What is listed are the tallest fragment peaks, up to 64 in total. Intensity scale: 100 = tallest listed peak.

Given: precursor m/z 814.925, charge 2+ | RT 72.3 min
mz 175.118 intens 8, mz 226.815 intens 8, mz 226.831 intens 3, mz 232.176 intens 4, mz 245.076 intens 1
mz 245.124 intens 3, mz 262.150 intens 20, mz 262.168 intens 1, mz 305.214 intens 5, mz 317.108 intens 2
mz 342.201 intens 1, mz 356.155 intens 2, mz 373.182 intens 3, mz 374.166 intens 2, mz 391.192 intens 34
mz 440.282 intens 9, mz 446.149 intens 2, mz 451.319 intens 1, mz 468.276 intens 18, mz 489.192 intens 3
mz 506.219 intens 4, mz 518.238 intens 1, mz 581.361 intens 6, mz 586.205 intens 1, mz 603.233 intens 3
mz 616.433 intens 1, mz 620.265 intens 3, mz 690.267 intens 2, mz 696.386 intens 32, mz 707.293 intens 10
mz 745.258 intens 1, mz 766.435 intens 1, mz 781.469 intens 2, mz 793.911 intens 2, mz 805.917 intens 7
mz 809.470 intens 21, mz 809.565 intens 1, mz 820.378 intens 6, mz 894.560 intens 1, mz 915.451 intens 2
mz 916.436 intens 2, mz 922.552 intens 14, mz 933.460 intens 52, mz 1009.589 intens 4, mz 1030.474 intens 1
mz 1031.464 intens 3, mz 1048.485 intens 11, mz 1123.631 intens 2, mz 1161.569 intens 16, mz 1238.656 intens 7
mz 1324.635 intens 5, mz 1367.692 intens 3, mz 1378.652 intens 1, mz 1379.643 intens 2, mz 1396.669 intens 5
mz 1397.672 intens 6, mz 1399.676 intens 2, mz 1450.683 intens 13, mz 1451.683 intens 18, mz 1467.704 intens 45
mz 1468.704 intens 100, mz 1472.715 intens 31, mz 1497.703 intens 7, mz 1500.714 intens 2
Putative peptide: (tmtpro)-YLDLISNDESR - firm, 99%
Molecular formula: C64[13C]7H114N16[15N]2O25
Share of listed intensity explained: 55%
Cleavages seen: 10 of 10
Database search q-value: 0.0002
Observed mass: 1627.835 Da
Residues whose order the peaks leave open: none
Annotation: 933.460 [y8], 391.192 [y3], 696.386 [b3], 809.470 [b4], 262.150 [y2], 468.276 [b1], 1161.569 [y10], 922.552 [b5], 1048.485 [y9], 707.293 [y6], 440.282 [a1], 175.118 [y1], 805.917 [parent-H2O(2+)], 1238.656 [b8], 820.378 [y7], 581.361 [b2], 305.214 [tag ion], 506.219 [y4], 1009.589 [b6], 1367.692 [b9], 620.265 [y5], 245.124 [y2-NH3], 373.182 [y3-H2O], 489.192 [y4-NH3], 603.233 [y5-NH3], 1031.464 [y9-NH3], 915.451 [y8-H2O], 317.108 [internal SND], 374.166 [y3-NH3], 690.267 [y6-NH3], 1123.631 [b7], 446.149 [internal SNDE], 916.436 [y8-NH3], 342.201 [internal LDL], 1030.474 [y9-H2O], 245.076 [internal DE], 894.560 [a5]

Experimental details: The proteins were cleaved with trypsin. MS/MS acquired on Orbitrap Fusion Lumos.